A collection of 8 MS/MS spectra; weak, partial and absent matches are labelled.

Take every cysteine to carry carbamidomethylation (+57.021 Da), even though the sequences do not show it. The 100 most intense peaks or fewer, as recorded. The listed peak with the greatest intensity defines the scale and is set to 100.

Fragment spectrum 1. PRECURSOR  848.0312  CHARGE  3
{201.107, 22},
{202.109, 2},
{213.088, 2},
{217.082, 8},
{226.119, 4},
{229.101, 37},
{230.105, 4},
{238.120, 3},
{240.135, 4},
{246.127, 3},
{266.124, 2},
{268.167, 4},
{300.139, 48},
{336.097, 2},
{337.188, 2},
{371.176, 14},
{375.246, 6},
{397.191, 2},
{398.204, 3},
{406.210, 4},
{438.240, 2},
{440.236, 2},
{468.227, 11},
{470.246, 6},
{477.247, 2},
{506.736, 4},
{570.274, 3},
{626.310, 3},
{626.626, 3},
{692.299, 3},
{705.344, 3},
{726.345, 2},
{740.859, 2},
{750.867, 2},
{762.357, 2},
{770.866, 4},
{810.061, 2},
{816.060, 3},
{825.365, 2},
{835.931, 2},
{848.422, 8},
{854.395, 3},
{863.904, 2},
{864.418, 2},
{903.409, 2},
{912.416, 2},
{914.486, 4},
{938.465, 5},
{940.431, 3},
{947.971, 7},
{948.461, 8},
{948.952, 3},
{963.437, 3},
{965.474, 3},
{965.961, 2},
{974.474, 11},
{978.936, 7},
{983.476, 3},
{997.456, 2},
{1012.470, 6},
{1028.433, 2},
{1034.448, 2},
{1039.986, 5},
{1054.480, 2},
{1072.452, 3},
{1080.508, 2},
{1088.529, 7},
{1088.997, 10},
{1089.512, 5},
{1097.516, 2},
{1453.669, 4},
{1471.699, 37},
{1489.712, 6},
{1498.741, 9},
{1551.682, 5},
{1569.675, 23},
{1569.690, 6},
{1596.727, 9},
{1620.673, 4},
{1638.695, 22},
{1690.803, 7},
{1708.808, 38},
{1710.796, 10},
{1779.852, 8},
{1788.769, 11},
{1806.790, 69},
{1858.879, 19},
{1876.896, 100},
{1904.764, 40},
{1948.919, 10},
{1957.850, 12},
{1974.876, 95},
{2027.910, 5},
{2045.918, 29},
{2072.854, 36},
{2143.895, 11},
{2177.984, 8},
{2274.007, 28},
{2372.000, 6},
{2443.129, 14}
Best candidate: AVPMAPAPAS[Phospho]PGSSNDSSAR[Label:13C(6)]S[Phospho]QER[Label:13C(6)] - 0.40 / AVPMAPAPAS[Phospho]PGSSNDS[Phospho]SAR[Label:13C(6)]SQER[Label:13C(6)] - 0.25 / AVPMAPAPAS[Phospho]PGSSNDSS[Phospho]AR[Label:13C(6)]SQER[Label:13C(6)] - 0.20 / something else - 0.15
The peaks do not settle the modification site.
From protein: Microtubule-associated protein 1S (MAP1S, Q66K74); Protein positions: 750-773
What each peak is under the best match:
int PM-28	201.107
int PM-28 iso1	202.109
int PM	229.101
int PM iso1	230.105
int APA	240.135
b3	268.167
int PMA	300.139
int PAS[Phospho]	336.097
int APAP	337.188
int MAPA	371.176
int PMAP	397.191
y3	438.240
int PMAPA	468.227
b5	470.246
y8(2+)	506.736
y8-98	914.486
y8	1012.470
y20(2+)	1072.452
y14-98	1471.699
y14	1569.675
y15-98	1638.695
y17-98	1806.790
y17	1904.764
y19-98	1974.876
y20-98	2045.918
y19	2072.854
y20	2143.895
y22-98	2274.007
y22	2372.000

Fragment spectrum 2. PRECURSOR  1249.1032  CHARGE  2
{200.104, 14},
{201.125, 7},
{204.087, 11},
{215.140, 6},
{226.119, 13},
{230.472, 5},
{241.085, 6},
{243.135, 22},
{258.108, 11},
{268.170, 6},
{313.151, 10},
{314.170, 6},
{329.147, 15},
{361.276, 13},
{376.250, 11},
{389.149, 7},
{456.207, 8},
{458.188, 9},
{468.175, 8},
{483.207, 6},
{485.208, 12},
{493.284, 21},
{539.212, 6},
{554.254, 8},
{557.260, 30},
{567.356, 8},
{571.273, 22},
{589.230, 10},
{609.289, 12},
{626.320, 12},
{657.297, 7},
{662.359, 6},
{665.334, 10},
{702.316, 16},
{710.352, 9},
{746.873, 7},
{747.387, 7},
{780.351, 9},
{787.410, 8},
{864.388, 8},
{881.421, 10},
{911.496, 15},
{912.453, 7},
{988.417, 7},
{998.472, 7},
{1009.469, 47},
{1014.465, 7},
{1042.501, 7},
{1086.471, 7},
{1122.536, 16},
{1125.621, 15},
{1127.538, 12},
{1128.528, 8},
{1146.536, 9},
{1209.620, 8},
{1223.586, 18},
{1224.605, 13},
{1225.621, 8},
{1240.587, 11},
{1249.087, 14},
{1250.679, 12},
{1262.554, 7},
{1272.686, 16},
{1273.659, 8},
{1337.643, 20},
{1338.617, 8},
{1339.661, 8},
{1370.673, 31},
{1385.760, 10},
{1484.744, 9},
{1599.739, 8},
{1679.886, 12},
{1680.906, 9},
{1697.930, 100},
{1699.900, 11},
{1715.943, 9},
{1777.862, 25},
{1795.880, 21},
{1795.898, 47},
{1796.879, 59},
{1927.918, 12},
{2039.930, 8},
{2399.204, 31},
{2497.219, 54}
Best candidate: LEAQEMPSQLFTLGASEHS[Phospho]PLK[Label:2H(4)] - 0.99
From protein: Nectin-2 (NECTIN2, Q92692); Protein positions: 415-436; Residues whose order the peaks leave open: L1-E2, Q4-E5, P7-Q9, G14-A15, S16-E17, H18-S19, P20-K22
What each peak is:
int AQ	200.104
a2	215.140
b2	243.135
int QE	258.108
int PSQ	313.151
b3	314.170
int EAQ	329.147
y3	361.276
int QEM	389.149
int EAQE	458.188
b5-17	554.254
y5-98	567.356
b5	571.273
y5	665.334
b6	702.316
y7-17	864.388
y7	881.421
y9-98	911.496
y9	1009.469
b9	1014.465
y10	1122.536
y11-98	1125.621
b10	1127.538
y11	1223.586
precursor-17(2+)	1240.587
y12-98	1272.686
y12	1370.673
y13-98	1385.760
y16-98	1697.930
y16-18	1777.862
y16	1795.898
precursor	2497.219

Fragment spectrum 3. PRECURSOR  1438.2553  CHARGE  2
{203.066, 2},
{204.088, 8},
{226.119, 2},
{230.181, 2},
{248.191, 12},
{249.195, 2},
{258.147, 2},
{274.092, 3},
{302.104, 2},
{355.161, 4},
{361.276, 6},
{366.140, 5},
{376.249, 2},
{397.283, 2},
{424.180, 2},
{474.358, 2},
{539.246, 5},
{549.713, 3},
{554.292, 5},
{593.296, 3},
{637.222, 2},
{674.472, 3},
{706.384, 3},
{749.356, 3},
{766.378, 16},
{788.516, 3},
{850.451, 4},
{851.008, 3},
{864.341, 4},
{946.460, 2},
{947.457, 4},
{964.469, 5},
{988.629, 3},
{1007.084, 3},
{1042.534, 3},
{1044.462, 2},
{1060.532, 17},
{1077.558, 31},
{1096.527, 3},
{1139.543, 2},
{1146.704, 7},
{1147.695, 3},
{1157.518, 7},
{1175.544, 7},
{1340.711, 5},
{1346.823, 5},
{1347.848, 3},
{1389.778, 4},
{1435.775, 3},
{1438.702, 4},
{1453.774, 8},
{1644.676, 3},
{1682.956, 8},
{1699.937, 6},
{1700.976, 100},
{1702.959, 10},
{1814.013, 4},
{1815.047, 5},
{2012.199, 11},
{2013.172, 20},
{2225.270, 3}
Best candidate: LNSGIS[Phospho]PDPTLPQESISASLNSLLLPK[Label:2H(4)] - 0.85 / something else - 0.15
From protein: Flap endonuclease GEN homolog 1 (GEN1, Q17RS7); Protein positions: 507-533; Residues whose order the peaks leave open: L1-D8, P9-L11, P12-E14, S15-I16, S17-A18, S19-L20, S22-L23, P26-K27
What each peak is:
int PQ	226.119
y2-18	230.181
y2	248.191
y2 iso1	249.195
int SGI	258.147
b4-17	355.161
y3	361.276
y4	474.358
b6-98	554.292
y6	674.472
b8-98	766.378
y7	788.516
b8	864.341
b10-98	964.469
y9	988.629
b11-98	1077.558
y11	1146.704
b11-18	1157.518
b11	1175.544
y13	1346.823
y16-18	1682.956
y16	1700.976

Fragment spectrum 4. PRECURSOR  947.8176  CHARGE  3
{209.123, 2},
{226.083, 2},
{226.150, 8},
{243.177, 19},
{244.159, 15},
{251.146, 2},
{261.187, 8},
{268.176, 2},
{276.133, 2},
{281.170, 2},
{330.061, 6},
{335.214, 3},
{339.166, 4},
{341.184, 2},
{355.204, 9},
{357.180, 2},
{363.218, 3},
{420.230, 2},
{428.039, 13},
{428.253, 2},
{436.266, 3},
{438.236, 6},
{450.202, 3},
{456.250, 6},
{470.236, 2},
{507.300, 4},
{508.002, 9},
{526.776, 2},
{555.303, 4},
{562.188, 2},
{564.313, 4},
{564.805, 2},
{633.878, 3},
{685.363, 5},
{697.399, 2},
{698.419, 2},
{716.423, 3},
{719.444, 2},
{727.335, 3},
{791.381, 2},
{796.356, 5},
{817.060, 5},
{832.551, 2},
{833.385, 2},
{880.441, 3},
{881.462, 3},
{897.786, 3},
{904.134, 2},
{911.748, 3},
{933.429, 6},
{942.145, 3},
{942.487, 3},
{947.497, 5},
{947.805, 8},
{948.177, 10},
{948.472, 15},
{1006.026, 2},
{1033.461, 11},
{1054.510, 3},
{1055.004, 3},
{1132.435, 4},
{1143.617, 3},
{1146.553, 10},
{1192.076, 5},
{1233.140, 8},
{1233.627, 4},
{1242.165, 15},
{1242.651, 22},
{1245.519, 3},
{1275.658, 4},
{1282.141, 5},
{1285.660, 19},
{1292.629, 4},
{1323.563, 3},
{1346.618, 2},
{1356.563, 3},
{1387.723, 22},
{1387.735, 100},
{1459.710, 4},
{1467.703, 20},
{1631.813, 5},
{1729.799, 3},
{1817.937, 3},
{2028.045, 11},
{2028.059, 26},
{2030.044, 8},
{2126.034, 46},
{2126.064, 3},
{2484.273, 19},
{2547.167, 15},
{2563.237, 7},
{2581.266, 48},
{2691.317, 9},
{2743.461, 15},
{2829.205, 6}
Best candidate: K[Label:2H(4)]QPTGTVPLSVTAALQLTHS[Phospho]QEDSSR[Label:13C(6)] - 0.98
From protein: Polyhomeotic-like protein 2 (PHC2, Q8IXK0); Protein positions: 714-739; Residues whose order the peaks leave open: K1-Q2, P3-T4, G5-V7, P8-S10, T12-Q16, T18-S20, Q21-E22, S25-R26
What each peak is:
b2-18	243.177
b2-17	244.159
y2-17	251.146
b2	261.187
y2	268.176
y3	355.204
int PTGT	357.180
int PTGTV	456.250
y4	470.236
b10(2+)	507.300
b13-18(2+)	633.878
b7-18	698.419
b7	716.423
y6	727.335
y7-98	796.356
y8-98	933.429
precursor-17(3+)	942.145
precursor-17(3+) iso1	942.487
y19-18(2+)	1054.510
y19-18(2+) iso1	1055.004
y9	1132.435
y22(2+)	1192.076
y24-98(2+)	1242.165
y10	1245.519
y24-18(2+)	1282.141
y11-17	1356.563
y13-98	1459.710
y15-98	1631.813
y15	1729.799
y17-98	1817.937
y19-98	2028.045
y19	2126.034
y24-18	2563.237
y24	2581.266
y25-18	2691.317

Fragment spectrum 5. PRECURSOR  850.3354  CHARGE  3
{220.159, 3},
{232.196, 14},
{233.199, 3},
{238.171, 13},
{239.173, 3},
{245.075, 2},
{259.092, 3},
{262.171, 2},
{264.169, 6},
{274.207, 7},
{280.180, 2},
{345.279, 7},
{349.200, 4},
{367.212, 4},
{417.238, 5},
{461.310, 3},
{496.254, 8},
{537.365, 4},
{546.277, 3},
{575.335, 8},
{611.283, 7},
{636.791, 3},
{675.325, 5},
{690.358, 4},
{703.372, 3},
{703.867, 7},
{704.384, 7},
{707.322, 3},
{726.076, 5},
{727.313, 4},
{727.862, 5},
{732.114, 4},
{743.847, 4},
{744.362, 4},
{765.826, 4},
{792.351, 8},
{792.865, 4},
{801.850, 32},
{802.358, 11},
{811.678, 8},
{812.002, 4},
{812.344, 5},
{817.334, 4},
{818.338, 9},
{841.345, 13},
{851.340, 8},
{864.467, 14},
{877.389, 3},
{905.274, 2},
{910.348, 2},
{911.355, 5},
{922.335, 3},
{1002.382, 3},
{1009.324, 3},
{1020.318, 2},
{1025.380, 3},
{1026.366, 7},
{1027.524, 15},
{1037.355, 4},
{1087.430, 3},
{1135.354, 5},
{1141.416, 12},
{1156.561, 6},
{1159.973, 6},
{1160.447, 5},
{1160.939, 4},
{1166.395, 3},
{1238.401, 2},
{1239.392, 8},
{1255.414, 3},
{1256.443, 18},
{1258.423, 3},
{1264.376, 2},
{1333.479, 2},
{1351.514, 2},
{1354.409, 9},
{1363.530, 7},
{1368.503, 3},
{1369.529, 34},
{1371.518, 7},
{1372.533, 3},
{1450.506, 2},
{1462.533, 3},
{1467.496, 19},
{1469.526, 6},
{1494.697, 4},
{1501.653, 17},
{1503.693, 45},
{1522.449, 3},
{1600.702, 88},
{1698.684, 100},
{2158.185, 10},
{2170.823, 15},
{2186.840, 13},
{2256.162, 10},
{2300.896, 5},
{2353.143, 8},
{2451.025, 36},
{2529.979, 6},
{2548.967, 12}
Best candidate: K[Label:2H(4)]MS[Phospho]DDEDDDEEEYGK[Label:2H(4)]EEHEK[Label:2H(4)] - 0.90
From protein: Transcription elongation factor SPT6 (SUPT6H, Q7KZ85); Protein positions: 123-142; Residues whose order the peaks leave open: K1-M2, S3-D7, G14-K15, E19-K20
What each peak is:
y2-18	262.171
b2	264.169
y2	280.180
y3	417.238
y4	546.277
y5	675.325
y7	864.467
b7	905.274
b8-98	922.335
b16(2+)	1002.382
b8	1020.318
y8	1027.524
b9-98	1037.355
b9	1135.354
y9	1156.561
y19-98(2+)	1159.973
b10-98	1166.395
b10	1264.376
b12	1522.449
b19-98	2300.896

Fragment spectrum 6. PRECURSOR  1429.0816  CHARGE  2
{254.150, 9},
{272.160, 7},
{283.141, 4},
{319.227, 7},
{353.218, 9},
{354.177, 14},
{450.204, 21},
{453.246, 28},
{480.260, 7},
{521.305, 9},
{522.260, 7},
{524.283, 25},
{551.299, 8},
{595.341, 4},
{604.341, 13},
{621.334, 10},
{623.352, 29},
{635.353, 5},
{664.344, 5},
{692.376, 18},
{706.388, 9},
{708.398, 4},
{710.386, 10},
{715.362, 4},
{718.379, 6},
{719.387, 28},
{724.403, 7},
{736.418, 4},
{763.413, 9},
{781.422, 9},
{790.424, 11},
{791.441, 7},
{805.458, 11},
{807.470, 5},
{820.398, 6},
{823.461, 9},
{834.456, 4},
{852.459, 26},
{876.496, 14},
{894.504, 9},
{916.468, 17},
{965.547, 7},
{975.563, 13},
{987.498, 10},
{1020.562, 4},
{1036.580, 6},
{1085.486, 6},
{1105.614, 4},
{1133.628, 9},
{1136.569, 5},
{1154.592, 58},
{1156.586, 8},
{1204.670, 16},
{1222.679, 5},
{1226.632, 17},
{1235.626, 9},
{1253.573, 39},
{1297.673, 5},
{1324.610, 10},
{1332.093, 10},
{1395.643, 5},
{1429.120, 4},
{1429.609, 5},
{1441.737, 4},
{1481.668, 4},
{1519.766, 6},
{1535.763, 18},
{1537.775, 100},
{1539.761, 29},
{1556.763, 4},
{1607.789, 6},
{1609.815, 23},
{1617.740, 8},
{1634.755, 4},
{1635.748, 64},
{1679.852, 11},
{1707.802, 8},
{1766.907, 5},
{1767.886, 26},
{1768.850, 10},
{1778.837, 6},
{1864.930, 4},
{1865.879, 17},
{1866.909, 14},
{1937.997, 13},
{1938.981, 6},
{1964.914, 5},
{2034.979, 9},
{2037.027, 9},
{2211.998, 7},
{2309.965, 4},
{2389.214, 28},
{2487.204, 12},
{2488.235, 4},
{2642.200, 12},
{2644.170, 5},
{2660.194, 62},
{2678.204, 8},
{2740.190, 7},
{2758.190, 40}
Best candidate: GR[Label:13C(6)]DDPGQQET[Phospho]DS[Phospho]SEDEDIIGPMPAK[Label:2H(4)] - 0.15 / GR[Label:13C(6)]DDPGQQETDS[Phospho]S[Phospho]EDEDIIGPMPAK[Label:2H(4)] - 0.15 / GR[Label:13C(6)]DDPGQQET[Phospho]DSS[Phospho]EDEDIIGPMPAK[Label:2H(4)] - 0.10 / something else - 0.60
The peaks do not settle the modification site.
What each peak is under the best match:
y3	319.227
b4	450.204
y6	604.341
y21-98	2309.965

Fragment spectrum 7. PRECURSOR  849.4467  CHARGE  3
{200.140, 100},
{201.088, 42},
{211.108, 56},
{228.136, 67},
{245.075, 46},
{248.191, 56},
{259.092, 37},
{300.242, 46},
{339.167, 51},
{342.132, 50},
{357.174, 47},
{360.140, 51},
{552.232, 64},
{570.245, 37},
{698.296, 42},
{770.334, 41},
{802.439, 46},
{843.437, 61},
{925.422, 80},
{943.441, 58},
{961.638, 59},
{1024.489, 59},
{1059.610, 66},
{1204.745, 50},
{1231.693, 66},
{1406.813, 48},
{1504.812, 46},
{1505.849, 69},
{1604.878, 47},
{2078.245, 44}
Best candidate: QVETEEAGVVTTATASVNLK[Label:2H(4)]VS[Phospho]PK[Label:2H(4)] - 0.85 / something else - 0.15
From protein: PC4 and SFRS1-interacting protein (PSIP1, O75475); Protein positions: 156-179; Residues whose order the peaks leave open: Q1-V2, T4-V9, T11-A13, T14-A15, S16-S22, P23-K24
What each peak is:
a2	200.140
int EA	201.088
b2-17	211.108
b2	228.136
y2	248.191
int EE	259.092
b3-18	339.167
int ETE-18	342.132
b3	357.174
int ETE	360.140
b5-17	570.245
b6-18	698.296
b7-17	770.334
y15(2+)	802.439
precursor-18(3+)	843.437
b9-18	925.422
b9	943.441
y9-98	961.638
b10-18	1024.489
y9	1059.610
y12-98	1204.745
y11	1231.693
y14	1504.812

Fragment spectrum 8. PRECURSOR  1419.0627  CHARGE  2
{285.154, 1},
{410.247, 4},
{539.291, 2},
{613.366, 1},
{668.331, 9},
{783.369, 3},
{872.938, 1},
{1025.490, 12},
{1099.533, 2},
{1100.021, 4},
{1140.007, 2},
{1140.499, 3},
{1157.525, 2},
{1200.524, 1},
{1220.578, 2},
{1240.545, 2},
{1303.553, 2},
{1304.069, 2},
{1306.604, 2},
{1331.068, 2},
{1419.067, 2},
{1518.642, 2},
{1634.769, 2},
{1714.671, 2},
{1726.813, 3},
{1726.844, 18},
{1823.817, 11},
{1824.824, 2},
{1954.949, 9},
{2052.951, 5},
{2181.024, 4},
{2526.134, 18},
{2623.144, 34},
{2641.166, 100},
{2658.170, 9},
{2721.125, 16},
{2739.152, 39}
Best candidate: DSGS[Phospho]DQDLDGAGVR[Label:13C(6)]AS[Phospho]DLEDEESAAR[Label:13C(6)] - 0.75 / DS[Phospho]GSDQDLDGAGVR[Label:13C(6)]AS[Phospho]DLEDEESAAR[Label:13C(6)] - 0.15
The peaks do not settle the modification site.
From protein: Zinc finger CCCH domain-containing protein 18 (ZC3H18, Q86VM9); Protein positions: 31-56
What each peak is under the best match:
y4	410.247
y5	539.291
y6	668.331
y7	783.369
y9	1025.490
y21-98(2+)	1099.533
y21-17(2+)	1140.007
y10	1140.499
y23-98(2+)	1240.545
precursor(2+)	1419.067
b17-98	1714.671
y17-98	1726.844
y19-98	1954.949
y19	2052.951

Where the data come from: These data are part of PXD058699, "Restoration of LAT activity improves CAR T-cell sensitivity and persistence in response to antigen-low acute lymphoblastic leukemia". Organism: Homo sapiens. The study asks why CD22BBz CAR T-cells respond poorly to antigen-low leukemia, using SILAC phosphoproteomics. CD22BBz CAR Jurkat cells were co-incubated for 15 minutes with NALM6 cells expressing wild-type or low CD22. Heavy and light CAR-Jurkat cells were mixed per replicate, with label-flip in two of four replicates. Enzyme: trypsin. What were the spectra measured on? Q Exactive HF-X. Multiply charged fragments may be listed at their singly charged m/z, since the data were charge-deconvoluted.